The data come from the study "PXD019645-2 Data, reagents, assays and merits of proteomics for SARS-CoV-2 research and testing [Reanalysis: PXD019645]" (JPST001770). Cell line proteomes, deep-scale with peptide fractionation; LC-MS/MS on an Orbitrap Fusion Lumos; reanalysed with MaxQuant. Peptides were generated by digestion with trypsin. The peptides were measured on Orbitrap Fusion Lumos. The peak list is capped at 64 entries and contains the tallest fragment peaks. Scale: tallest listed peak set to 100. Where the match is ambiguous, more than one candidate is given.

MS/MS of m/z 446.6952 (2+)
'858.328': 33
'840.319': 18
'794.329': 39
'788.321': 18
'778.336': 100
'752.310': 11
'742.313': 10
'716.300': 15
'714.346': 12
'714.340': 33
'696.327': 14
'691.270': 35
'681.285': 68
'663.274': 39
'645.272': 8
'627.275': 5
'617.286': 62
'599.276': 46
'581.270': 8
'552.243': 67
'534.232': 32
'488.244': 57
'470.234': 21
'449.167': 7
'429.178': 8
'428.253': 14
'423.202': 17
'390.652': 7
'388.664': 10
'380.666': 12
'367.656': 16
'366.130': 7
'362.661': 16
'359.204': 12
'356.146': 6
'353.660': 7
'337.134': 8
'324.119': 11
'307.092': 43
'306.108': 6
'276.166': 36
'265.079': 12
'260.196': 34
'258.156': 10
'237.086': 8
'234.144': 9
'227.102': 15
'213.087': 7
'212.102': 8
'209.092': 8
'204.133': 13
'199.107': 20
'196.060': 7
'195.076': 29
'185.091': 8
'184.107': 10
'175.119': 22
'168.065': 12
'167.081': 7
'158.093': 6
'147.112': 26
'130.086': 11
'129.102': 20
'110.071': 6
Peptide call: NPEEM[Oxidation]TR, firm
Molecular formula: C34H57N11O15S
Calculated mass: 891.3756 Da
Bonds covered: 6 of 6
Peak annotations:
'858.328': 33 ?
'840.319': 18 ?
'794.329': 39 ?
'788.321': 18 ?
'778.336': 100 y6
'752.310': 11 ?
'742.313': 10 ?
'716.300': 15 ?
'714.346': 12 ?
'714.340': 33 y6-CH4SO
'696.327': 14 ?
'691.270': 35 ?
'681.285': 68 y5
'663.274': 39 y5-H2O
'645.272': 8 ?
'627.275': 5 ?
'617.286': 62 y5-CH4SO
'599.276': 46 ?
'581.270': 8 ?
'552.243': 67 y4
'534.232': 32 y4-H2O
'488.244': 57 y4-CH4SO
'470.234': 21 ?
'449.167': 7 ?
'429.178': 8 ?
'428.253': 14 ?
'423.202': 17 y3
'390.652': 7 ?
'388.664': 10 ?
'380.666': 12 y6-H2O++
'367.656': 16 ?
'366.130': 7 ?
'362.661': 16 ?
'359.204': 12 y3-CH4SO
'356.146': 6 int. PEE
'353.660': 7 ?
'337.134': 8 ?
'324.119': 11 b3-NH3
'307.092': 43 ?
'306.108': 6 ?
'276.166': 36 y2
'265.079': 12 ?
'260.196': 34 ?
'258.156': 10 y2-H2O
'237.086': 8 ?
'234.144': 9 ?
'227.102': 15 ?
'213.087': 7 ?
'212.102': 8 b2
'209.092': 8 ?
'204.133': 13 ?
'199.107': 20 ?
'196.060': 7 ?
'195.076': 29 b2-NH3
'185.091': 8 ?
'184.107': 10 a2
'175.119': 22 y1
'168.065': 12 ?
'167.081': 7 ?
'158.093': 6 y1-NH3
'147.112': 26 ?
'130.086': 11 ?
'129.102': 20 ?
'110.071': 6 ?